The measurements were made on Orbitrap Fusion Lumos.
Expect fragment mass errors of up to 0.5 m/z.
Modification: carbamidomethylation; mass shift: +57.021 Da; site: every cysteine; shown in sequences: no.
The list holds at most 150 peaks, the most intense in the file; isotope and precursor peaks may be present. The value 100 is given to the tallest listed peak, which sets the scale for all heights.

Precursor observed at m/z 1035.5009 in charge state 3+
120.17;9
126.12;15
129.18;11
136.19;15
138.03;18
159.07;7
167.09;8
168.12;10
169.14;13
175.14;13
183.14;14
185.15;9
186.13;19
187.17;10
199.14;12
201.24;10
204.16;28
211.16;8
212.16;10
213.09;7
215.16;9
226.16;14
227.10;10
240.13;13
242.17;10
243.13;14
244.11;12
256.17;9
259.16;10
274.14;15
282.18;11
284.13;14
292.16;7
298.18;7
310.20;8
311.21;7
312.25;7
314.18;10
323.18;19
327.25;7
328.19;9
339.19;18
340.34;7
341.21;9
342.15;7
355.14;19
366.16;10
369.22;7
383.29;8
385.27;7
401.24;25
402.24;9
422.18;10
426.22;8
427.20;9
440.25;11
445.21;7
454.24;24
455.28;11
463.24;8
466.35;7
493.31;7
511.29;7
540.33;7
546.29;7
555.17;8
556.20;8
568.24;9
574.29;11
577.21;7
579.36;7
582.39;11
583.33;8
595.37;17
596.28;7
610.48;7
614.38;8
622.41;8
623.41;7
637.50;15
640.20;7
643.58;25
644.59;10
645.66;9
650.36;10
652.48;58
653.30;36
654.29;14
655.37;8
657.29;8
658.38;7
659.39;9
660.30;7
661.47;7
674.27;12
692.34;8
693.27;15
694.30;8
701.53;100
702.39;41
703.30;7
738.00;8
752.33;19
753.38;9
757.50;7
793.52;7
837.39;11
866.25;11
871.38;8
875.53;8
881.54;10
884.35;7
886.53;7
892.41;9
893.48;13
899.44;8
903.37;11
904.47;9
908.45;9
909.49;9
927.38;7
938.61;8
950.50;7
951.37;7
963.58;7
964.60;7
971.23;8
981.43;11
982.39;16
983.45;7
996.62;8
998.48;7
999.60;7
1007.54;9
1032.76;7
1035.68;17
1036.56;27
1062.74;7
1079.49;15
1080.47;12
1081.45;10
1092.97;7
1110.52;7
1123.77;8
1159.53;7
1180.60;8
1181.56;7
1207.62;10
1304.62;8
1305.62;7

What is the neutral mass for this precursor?
(m/z − 1.00728) × 3 = 3103.481 Da.

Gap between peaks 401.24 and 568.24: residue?
The gap equals 167.00 and corresponds to serine (S) with phosphorylation, which has a residue mass of 167.00.

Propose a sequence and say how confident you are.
{"LEAPPSPSLGSGLGTEPLPPQPTEPSS[+79.9663]PER": "95%", "LEAPPSPSLGSGLGTEPLPPQPTEPS[+79.9663]SPER": "5%"}
The fragments leave the site open.

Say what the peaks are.
- y12++, 701.53
- y12-H3PO4++, 652.48
- y3, 401.24
- y6, 752.33
- b6, 595.37
- y8, 982.39
- y9, 1079.49
- b2, 243.13
- y1, 175.14
- y9 isotope, 1080.47
- y9-H3PO4, 981.43
- b3, 314.18
- y3++, 201.24
- a2, 215.16
- y6 isotope, 753.38
- y3 isotope, 402.24
- y4, 568.24
- b9, 892.41
- b7, 692.34
- y11, 1304.62
- y8 isotope, 983.45
- b6 isotope, 596.28
- y8-H3PO4, 884.35
- y11 isotope, 1305.62
- y14-H3PO4++, 757.50

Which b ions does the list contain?
b2, b3, b6, b7 and b9.

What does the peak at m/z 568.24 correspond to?
Identity of m/z 568.24: y4 - the last 4 residues (SPER), charge 1+.